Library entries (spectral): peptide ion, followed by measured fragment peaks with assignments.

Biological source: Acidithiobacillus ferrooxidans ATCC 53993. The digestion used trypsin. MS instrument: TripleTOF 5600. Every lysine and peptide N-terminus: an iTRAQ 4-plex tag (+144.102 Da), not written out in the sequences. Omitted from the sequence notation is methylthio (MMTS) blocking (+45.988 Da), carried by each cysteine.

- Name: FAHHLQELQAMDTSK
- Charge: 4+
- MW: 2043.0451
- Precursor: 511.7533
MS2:
110.073 : 55 = imm. H
120.077 : 18 = imm. F
145.109 : 54 = cleaved tag
175.119 : 29
209.116 : 14
228.178 : 16
230.117 : 17
241.109 : 13
244.181 : 18
245.161 : 16
246.166 : 23
247.091 : 13
273.164 : 22
291.212 : 100 = y1
301.205 : 16
315.181 : 14
319.168 : 27 = b4++
343.171 : 18
357.259 : 41
359.197 : 17
360.195 : 19
371.198 : 32
378.246 : 23 = y2
387.211 : 56
402.193 : 13
404.293 : 47
415.167 : 15
431.229 : 48 = b6-NH3++
440.210 : 13
442.275 : 13
443.238 : 32
470.348 : 35
472.288 : 48 = a3
475.339 : 29
479.293 : 35 = y3
491.206 : 15
500.280 : 80 = b3
514.273 : 18
515.285 : 24
530.293 : 18
557.371 : 13
576.294 : 14 = y4-H2O
577.291 : 19 = y4-NH3
590.338 : 13
594.313 : 26 = y4
602.315 : 16
610.340 : 13
619.331 : 14 = b4-H2O
628.341 : 16
637.327 : 27 = b4
659.286 : 18
668.372 : 24
670.303 : 17
695.366 : 16 = y11-H2O++
721.399 : 19
725.381 : 13
734.392 : 13
771.420 : 15
781.436 : 13
878.462 : 32 = b6
1007.504 : 30 = b7
1022.519 : 18 = prec++
1025.555 : 15
1041.514 : 14
How sure: fairly confident, 90%

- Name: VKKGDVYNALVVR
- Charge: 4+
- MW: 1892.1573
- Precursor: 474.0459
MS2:
136.077 : 24 = imm. Y
145.110 : 13 = cleaved tag
158.095 : 10 = y1-NH3
171.153 : 4
175.120 : 20 = y1
185.140 : 5
216.178 : 5
228.183 : 4
246.179 : 6
257.164 : 13 = y2-NH3
274.189 : 19 = y2
288.185 : 5
291.220 : 6
299.166 : 5
301.196 : 10
348.234 : 5
358.220 : 5
373.258 : 45 = y3
375.251 : 5
378.249 : 5
402.239 : 5
404.252 : 6
420.255 : 5
430.246 : 5
442.303 : 6
444.817 : 7
445.286 : 16
448.233 : 6
486.339 : 29 = y4
487.352 : 5
488.355 : 5
500.320 : 6
516.366 : 13 = b2
533.350 : 7
544.323 : 6 = internal KGDV
557.379 : 19 = y5
567.345 : 8
571.358 : 6
573.342 : 12
630.362 : 5
645.412 : 6
671.413 : 9 = y6
672.430 : 11
682.375 : 5
705.394 : 6
718.478 : 6
744.527 : 7
759.444 : 5
803.469 : 14
816.516 : 15
816.523 : 30
887.563 : 4
888.647 : 7
960.612 : 43
960.619 : 100 = b5
1059.672 : 6
1059.697 : 17 = b6
1192.685 : 6
1194.746 : 10
1222.767 : 12 = b7
1307.750 : 8
1308.799 : 4 = a8
1336.787 : 20 = b8
1362.825 : 8
How sure: confident, 99%

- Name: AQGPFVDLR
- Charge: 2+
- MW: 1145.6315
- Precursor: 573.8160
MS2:
110.073 : 6
145.110 : 21 = cleaved tag
158.095 : 7 = y1-NH3
175.119 : 20 = y1
188.151 : 16 = a1
216.148 : 10 = b1
217.140 : 6
228.158 : 6
240.108 : 5
245.126 : 6
246.161 : 12
266.117 : 11
271.177 : 12 = y2-NH3
274.150 : 9
288.203 : 100 = y2
291.218 : 22
302.157 : 7
316.205 : 13 = a2
344.205 : 15 = b2
345.221 : 7
348.239 : 45
373.223 : 11
385.192 : 7
386.195 : 10
401.228 : 20 = b3
404.292 : 18
412.249 : 7
413.192 : 9
429.247 : 7
444.257 : 18
457.242 : 8 = y8-H2O++
459.220 : 13 = internal PFVD
461.297 : 14
473.282 : 11
483.286 : 8
498.255 : 5
529.297 : 7
544.333 : 9
548.349 : 5
586.308 : 7
600.335 : 10
615.346 : 6
617.350 : 11 = a5
626.293 : 8
642.338 : 7
645.348 : 21 = b5
649.341 : 8
663.374 : 8
671.390 : 10
712.434 : 9
716.420 : 9 = a6
744.419 : 7 = b6
746.406 : 15 = y6
786.420 : 10 = y7-NH3
803.434 : 35 = y7
811.432 : 6
845.430 : 5
859.432 : 34 = b7
896.449 : 6
914.474 : 8 = y8-NH3
931.499 : 28 = y8
1002.529 : 69
1146.627 : 35
1393.806 : 10
How sure: confident, 99%

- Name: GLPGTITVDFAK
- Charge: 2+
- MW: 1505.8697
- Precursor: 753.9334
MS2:
174.139 : 12 = a1
175.111 : 12
202.130 : 34 = b1
216.136 : 11
228.153 : 18
238.122 : 15
256.131 : 18
268.158 : 12
286.152 : 11
287.217 : 53 = a2
291.214 : 56 = y1
315.215 : 66 = b2
362.251 : 28 = y2
371.191 : 11
377.182 : 13
386.245 : 28
404.239 : 12
452.244 : 13
458.240 : 15
470.270 : 15
499.268 : 21
501.280 : 36
506.273 : 12
509.316 : 57 = y3
526.313 : 11
552.334 : 18 = b5-H2O
581.279 : 11
601.384 : 10
618.324 : 11
622.323 : 12
624.343 : 40 = y4
647.338 : 11
658.357 : 12
665.353 : 15
671.393 : 31
684.378 : 18
702.367 : 13
705.422 : 11
716.422 : 11
718.394 : 11
723.401 : 27
739.396 : 12
745.386 : 37
758.489 : 14
773.434 : 14
784.479 : 16 = b7
801.451 : 11
816.435 : 16
818.420 : 15
824.464 : 55 = y6
830.448 : 11
833.427 : 15
884.496 : 12
895.431 : 12
898.474 : 14
937.552 : 20 = y7
970.491 : 13
990.495 : 11
1043.563 : 15
1095.607 : 28 = y9
1174.650 : 18 = y10-H2O
1192.654 : 100 = y10
1362.766 : 33
1506.873 : 87 = prec
How sure: confident, 99%